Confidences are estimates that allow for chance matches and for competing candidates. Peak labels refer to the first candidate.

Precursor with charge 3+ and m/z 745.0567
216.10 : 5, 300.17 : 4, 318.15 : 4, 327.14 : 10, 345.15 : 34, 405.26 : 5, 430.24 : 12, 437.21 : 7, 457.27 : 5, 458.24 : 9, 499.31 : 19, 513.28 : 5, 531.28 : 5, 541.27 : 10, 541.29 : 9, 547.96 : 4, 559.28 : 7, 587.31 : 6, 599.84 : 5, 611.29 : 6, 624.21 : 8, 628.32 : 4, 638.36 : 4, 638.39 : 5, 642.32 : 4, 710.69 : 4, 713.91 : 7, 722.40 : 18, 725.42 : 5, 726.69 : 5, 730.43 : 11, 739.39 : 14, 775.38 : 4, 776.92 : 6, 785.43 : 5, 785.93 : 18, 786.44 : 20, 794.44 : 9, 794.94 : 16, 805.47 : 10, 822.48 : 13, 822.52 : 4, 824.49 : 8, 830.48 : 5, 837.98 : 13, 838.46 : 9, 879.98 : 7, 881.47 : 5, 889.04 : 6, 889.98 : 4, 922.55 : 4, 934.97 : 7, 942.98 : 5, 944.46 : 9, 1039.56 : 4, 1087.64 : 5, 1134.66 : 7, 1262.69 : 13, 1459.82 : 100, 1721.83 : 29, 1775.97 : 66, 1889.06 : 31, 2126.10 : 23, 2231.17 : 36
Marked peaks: y4 499.31, y7 822.48, y10 1134.66, y13 1459.82, y14(2+) 794.44, y16 1775.97, y17 1889.06, b3 216.10, b4 345.15, b5 458.24, b6 559.28, y14-NH3(2+) 785.93, y16-NH3(2+) 879.98, b4-H2O 327.14, b6-H2O 541.27, a5 430.24, precursor-NH3(3+) 739.39, int PVEVNV 638.36, y14(2+) M+1 794.94
Rank 1: TGGEITSQPVEVNVVSHPVQR 0.90
PTMs: none | Chemical formula: C95H157N29O33 | Precursor error: -0.7 ppm | Matched intensity: 51% | Bonds covered: 9 of 20 | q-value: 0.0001 | Measured neutral mass: 2232.148 Da

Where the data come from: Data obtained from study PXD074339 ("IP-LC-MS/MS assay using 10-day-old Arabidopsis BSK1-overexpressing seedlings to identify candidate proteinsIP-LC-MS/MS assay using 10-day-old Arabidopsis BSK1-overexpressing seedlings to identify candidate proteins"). The sample derives from Arabidopsis thaliana. The protease here was trypsin. For these measurements the instrument was timsTOF Pro and fragmentation was done by CID.